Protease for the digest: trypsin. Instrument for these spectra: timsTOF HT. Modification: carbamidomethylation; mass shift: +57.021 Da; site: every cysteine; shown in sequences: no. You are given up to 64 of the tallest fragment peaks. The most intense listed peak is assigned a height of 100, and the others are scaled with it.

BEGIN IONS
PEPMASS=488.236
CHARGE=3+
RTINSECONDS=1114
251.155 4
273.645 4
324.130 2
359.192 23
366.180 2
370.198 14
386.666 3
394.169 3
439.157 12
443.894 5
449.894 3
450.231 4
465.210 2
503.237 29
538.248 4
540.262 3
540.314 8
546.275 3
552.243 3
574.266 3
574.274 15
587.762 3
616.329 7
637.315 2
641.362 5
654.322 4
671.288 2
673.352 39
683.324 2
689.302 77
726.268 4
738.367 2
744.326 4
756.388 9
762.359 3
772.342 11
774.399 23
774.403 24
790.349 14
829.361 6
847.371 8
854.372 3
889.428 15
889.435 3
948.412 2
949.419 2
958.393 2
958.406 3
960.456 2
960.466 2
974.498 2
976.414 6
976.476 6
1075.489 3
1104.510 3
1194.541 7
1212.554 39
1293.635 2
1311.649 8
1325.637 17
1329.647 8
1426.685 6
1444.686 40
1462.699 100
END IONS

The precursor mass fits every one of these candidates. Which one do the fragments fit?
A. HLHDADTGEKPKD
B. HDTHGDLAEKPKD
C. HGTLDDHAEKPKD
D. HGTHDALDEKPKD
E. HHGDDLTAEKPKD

The answer is HLHDADTGEKPKD, option A. How many b and y ions match? 18 for A, 7 for B, 7 for C, 8 for D and 7 for E.

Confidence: almost certain
Fragment ions: 1462.699 precursor; 689.302 b6; 1212.554 y11; 673.352 y6; 503.237 b4; 774.399 y7; 359.192 y3; 1325.637 y12; 889.428 y8; 574.274 b5; 370.198 b3-H2O; 790.349 b7; 439.157 int HDAD; 772.342 b7-H2O; 756.388 y7-H2O; 1329.647 b12; 1311.649 b12-H2O; 847.371 b8; 1194.541 y11-H2O; 616.329 y5; 829.361 b8-H2O; 976.414 b9; 538.248 y10²⁺; 654.322 y12-H2O²⁺; 1075.489 y10; 958.406 b9-H2O; 762.359 a7; 546.275 a5; 1104.510 b10; 960.466 y9; 671.288 b6-H2O; 366.180 int LHD; 949.419 a9+i; 948.412 a9; 324.130 int HDA